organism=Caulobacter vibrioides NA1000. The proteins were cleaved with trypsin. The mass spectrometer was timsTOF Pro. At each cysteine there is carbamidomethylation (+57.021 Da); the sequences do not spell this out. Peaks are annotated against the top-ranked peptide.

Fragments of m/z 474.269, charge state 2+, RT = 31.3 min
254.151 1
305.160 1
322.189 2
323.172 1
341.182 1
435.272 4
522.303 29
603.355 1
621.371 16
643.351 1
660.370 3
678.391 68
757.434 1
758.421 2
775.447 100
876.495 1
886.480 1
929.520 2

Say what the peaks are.
internal PGV: 254.151
y2-NH3: 305.160
y2: 322.189
internal PGVS: 341.182
y3: 435.272
y4: 522.303
y5-H2O: 603.355
y5: 621.371
y6: 678.391
y7-H2O: 757.434
y7-NH3: 758.421
y7: 775.447
y8: 876.495

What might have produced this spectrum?
ATPGVSLFR
Confidence: firm